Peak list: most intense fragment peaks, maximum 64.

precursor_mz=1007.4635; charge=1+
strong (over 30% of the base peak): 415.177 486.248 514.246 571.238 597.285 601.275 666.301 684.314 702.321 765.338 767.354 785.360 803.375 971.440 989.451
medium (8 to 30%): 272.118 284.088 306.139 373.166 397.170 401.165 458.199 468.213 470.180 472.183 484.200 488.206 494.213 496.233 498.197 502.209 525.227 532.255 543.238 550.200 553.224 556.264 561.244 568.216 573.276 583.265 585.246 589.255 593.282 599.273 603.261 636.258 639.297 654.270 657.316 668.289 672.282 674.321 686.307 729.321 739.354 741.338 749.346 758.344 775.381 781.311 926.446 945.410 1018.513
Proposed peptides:
1) LEGDVSTTW 0.99
PTMs: none
Calculated monoisotopic mass: 1006.4607 Da
Precursor error: -4.5 ppm
Explained intensity: 48%
Protein match: Eukaryotic translation initiation factor 4B (EIF4B, P23588)
Protein positions: 47-55
Precursor neutral mass: 1006.456 Da
Residues whose order the peaks leave open: L1-E2, G3-D4
Fragment assignments: b8-H2O 785.360, b8 803.375, b5 514.246, b7 702.321, b7-H2O 684.314, b4 415.177, b6 601.275, a5 486.248, parent-H2O 989.451, y7 765.338, y4 494.213, b6-H2O 583.265, y5 593.282, a7 674.321, a8 775.381, y2 306.139, b5-H2O 496.233, EGDV internal 401.165, a6 573.276, b4-H2O 397.170, GDV internal 272.118

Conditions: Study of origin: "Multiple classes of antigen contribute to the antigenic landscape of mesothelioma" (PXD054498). Sample organism: Homo sapiens. The analysis was done without digesting the sample with a protease. Instrument | Bruker Daltonics timsTOF series.